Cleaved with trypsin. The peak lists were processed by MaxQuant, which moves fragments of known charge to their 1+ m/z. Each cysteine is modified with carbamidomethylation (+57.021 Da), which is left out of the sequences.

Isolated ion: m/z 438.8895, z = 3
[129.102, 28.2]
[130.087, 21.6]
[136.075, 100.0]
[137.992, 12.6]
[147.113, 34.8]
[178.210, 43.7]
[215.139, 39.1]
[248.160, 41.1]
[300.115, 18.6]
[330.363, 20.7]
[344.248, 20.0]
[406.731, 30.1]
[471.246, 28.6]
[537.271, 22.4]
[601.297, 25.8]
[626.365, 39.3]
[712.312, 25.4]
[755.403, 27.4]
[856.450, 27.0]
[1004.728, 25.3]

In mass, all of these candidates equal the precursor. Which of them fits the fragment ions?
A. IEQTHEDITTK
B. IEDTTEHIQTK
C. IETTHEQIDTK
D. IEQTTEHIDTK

Choice B (IEDTTEHIQTK). A count of matched b and y ions gives 3 for A, 6 for B, 3 for C and 3 for D.

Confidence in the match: almost certain
Ions assigned: [(129.102, "y1-H2O+"), (130.087, "y1-NH3+"), (147.113, "y1+"), (215.139, "a2+"), (248.160, "y2+"), (601.297, "y10++"), (626.365, "y5+"), (755.403, "y6+"), (856.450, "y7+")]